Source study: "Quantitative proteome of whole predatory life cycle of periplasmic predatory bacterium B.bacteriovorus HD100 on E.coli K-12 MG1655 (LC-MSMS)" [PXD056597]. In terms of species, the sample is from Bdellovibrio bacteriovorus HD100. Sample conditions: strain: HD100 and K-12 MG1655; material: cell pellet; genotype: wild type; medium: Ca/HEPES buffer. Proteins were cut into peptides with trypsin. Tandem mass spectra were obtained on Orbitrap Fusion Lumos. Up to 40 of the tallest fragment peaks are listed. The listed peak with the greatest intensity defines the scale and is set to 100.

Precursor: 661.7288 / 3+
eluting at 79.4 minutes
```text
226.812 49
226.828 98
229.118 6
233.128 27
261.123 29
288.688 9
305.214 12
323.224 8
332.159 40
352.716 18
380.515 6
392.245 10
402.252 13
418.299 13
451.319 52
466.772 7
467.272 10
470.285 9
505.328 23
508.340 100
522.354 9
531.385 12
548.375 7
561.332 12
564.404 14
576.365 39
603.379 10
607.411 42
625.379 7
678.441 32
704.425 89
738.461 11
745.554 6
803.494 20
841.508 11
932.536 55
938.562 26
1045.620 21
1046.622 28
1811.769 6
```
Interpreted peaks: 451.319 y1 +K(+304.21) | 508.340 y2 +G | 607.411 y3 +V | 678.441 y4 +A | 841.508 y5 +Y | 938.562 y6 +P | 392.245 b1 +(+304.21)-S | 505.328 b2 +L | 576.365 b3 +A | 704.425 b4 +Q | 803.494 b5 +V | 932.536 b6 +E | 1045.620 b7 +L | 548.375 a3 | 229.118 int. VE | 233.128 int. PY-CO | 261.123 int. PY | 332.159 int. PYA | 305.214 cleaved tag
Candidate sequences:
1. (+304.21)-SLAQVELPYAVGK(+304.21) 99%
Mods: a TMTpro tag on the N-terminus and a TMTpro tag on K13
Molecular formula: C79[13C]14H153N17[15N]4O25
Monoisotopic mass: 1982.1698 Da
Error: -2.6 ppm
Share of listed intensity explained: 64%
Bonds covered: 12 of 12
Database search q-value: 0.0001
Protein: tRNA pseudouridine synthase C (Bd1383, Q6MN77)
Residues: 129-141
Precursor neutral mass: 1982.165 Da